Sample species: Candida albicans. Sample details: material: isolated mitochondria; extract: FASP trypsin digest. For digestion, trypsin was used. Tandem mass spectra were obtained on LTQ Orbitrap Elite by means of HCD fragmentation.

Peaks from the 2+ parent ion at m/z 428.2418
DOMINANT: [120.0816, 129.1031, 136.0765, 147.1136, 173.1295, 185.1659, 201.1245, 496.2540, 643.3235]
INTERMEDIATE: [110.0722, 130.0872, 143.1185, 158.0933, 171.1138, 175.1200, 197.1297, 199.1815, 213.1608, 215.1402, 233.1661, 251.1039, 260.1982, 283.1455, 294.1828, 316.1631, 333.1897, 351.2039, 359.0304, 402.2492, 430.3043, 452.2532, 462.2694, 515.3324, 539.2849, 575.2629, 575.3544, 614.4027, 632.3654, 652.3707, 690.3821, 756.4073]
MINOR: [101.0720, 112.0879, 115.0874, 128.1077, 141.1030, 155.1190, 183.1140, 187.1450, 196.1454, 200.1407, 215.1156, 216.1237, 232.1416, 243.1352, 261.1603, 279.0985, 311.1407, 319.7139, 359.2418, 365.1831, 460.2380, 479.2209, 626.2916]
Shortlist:
1. VLFYTGR (confidence 99%)
Precursor mass error: +4.7 ppm
Species: Candida albicans
Neutral mass: 854.469 Da
Peak annotations:
643.3235: y5
185.1659: a2
120.0816: imm F
136.0765: imm Y
496.2540: y4
175.1200: y1
213.1608: b2
333.1897: y3
756.4073: y6
283.1455: int(FY-CO)
316.1631: y3-NH3
158.0933: y1-NH3
233.1661: int(LF-CO)
311.1407: int(FY)
261.1603: int(LF)
232.1416: y2
215.1156: y2-NH3
112.0879: imm R-NH3
626.2916: y5-NH3